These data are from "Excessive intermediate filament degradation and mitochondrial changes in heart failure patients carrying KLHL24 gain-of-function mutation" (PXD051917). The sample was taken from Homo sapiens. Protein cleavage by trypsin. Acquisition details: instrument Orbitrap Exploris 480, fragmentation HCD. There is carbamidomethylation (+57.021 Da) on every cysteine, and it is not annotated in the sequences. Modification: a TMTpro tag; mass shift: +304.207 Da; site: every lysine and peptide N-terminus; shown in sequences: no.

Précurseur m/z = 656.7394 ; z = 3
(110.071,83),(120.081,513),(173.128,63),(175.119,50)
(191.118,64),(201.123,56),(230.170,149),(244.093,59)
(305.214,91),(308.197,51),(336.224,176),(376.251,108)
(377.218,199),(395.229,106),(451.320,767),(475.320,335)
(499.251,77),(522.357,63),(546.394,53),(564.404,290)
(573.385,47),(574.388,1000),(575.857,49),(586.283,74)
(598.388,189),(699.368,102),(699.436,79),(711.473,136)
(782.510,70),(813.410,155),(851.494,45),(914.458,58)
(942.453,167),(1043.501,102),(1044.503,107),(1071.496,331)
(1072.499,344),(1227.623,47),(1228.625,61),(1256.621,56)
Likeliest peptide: AVVPPISLSTTFK
ID confidence: 99%
Modified residues: only the fixed ones | Formula: C80[13C]14H156N16[15N]4O24 | Calculated monoisotopic mass: 1967.1952 Da | Precursor error: +0.6 ppm | Share of listed intensity explained: 52% | Cleavages seen: 6 of 12 | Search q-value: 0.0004 | Precursor neutral mass: 1967.196 Da
Assigned peaks:
mz,ion
120.08,imm. F
173.13,IS-CO internal
201.12,IS internal
305.21,intact tag
308.20,PPI internal
376.25,b1+
395.23,PPIS internal
451.32,y1+
475.32,b2+
546.39,a3+
574.39,b3+
598.39,y2+
699.44,y3+